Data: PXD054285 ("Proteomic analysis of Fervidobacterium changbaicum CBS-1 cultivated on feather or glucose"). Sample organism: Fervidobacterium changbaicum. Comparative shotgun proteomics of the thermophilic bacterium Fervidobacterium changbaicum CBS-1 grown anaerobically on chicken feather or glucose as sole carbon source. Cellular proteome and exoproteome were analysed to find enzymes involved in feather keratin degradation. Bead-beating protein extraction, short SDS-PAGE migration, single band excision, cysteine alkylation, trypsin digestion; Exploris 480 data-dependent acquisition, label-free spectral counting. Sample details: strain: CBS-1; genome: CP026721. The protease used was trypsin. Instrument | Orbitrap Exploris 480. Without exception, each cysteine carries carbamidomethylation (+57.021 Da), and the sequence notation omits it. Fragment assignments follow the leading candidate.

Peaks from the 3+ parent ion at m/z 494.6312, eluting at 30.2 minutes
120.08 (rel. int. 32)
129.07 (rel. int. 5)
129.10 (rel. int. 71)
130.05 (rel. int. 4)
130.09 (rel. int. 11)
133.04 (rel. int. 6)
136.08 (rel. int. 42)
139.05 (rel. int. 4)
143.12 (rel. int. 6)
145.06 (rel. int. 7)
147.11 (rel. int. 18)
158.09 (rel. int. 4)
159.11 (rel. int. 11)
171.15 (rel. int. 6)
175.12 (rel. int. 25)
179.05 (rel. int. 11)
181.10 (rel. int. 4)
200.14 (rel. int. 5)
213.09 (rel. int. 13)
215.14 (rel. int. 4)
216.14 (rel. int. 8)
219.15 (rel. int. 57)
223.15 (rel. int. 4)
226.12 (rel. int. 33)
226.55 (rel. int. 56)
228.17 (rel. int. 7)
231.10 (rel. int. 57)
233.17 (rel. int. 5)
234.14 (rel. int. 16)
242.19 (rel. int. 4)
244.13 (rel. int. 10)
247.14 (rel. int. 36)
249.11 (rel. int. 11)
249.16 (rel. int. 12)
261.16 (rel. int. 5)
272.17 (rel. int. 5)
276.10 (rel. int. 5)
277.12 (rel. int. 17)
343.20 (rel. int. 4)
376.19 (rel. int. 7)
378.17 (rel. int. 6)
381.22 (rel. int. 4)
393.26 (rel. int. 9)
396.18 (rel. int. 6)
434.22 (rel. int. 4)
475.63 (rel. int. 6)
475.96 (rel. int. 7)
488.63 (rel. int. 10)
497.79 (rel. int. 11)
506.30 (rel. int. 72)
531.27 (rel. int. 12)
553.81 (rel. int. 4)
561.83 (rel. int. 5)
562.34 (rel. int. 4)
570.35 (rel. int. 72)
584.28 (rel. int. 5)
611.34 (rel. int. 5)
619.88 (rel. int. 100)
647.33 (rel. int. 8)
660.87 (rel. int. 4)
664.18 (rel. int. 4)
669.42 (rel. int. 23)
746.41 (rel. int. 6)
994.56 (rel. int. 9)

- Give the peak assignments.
  175.12	y1+
393.26	y6++
506.30	y8++
570.35	y9++
619.88	y10++
669.42	y11++
475.63	y12+++
145.06	b2+
244.13	b3+
343.20	b4+
158.09	y1-NH3+
994.56	y8-NH3+
497.79	y8-NH3++
561.83	y9-NH3++
226.12	b3-H2O+
216.14	a3+
488.63	precursor-H2O+++
475.96	y12+++ M+1

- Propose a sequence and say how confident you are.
  1. GSVVKPEREVLLR	99%